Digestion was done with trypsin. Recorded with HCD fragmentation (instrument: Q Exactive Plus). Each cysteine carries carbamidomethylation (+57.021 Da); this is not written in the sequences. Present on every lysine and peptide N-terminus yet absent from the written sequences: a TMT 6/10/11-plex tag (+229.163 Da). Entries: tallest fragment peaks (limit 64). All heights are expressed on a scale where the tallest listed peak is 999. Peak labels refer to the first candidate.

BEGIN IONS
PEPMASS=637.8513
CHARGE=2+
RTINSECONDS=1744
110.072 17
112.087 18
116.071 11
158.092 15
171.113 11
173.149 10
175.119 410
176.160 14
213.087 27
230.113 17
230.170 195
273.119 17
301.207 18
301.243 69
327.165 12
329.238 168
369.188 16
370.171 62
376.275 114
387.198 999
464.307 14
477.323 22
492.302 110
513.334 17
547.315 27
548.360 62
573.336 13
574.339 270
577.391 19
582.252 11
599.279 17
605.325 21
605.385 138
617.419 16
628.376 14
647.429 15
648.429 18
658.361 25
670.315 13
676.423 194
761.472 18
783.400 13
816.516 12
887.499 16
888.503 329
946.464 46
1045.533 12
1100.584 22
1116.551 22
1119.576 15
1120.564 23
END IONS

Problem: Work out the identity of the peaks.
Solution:
112.09  R-17 immonium
158.09  y1-17
175.12  y1
213.09  int(PD)
230.17  intact tag
273.12  y2-17
301.24  a1
329.24  b1
369.19  y3-18
370.17  y3-17
387.20  y3
464.31  a2
492.30  b2
577.39  a3
582.25  y5-17
599.28  y5
605.39  b3
648.43  a4
670.32  y6
676.42  b4
783.40  y7
888.50  b6
946.46  y8
1100.58  b8

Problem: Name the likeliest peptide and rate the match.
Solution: VYLAPDPDR
Certainty: secure

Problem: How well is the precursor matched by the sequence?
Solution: The theoretical value, m/z 637.8507, yields a relative error of +0.9 ppm.